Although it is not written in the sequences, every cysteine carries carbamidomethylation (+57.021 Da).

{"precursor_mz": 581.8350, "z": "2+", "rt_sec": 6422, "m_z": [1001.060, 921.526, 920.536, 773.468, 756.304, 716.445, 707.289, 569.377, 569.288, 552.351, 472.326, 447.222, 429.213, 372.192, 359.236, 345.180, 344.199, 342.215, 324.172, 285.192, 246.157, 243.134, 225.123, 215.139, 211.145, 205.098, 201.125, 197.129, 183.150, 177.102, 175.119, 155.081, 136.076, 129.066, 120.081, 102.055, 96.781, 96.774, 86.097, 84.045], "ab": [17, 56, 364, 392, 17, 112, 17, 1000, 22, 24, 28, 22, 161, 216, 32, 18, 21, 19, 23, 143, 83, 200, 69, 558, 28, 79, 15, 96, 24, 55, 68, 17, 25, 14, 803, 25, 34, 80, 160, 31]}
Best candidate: ELFGFPLIAR, almost certain, 99%
PTMs: none
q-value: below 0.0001
From protein: Putative sensory transducer protein YfmS (yfmS, O06477)
Location: 85-94
Organism: Bacillus subtilis
Observed mass: 1161.655 Da
Order taken from the database: E1-L2
Marked peaks: 84.045: immonium E-18, 86.097: immonium L/I, 102.055: a(1), 120.081: immonium F, 175.119: y(1), 177.102: internal FG-28, 183.150: internal PL-28, 205.098: internal FG, 211.145: internal PL, 215.139: a(2), 225.123: b(2)-18, 243.134: b(2), 246.157: y(2), 285.192: y(5)^2, 342.215: y(3)-17, 359.236: y(3), 372.192: b(3)-18, 429.213: b(4)-18, 447.222: b(4), 472.326: y(4), 552.351: y(5)-17, 569.377: y(5), 716.445: y(6), 773.468: y(7), 920.536: y(8)

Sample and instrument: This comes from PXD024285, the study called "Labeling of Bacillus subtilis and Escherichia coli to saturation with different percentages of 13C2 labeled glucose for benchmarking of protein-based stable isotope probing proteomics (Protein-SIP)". Species listed for the study: Escherichia coli and Bacillus subtilis subsp. subtilis 6051-HGW. Sample conditions: strain: ATCC 6051; material: cells; medium: Bacillus minimal medium with glucose; treatment: glucose-2-13C labeling; dose: 0% 13C2 glucose (natural abundance). Proteolysis: trypsin. Instrument = Q Exactive Plus; fragmentation = HCD.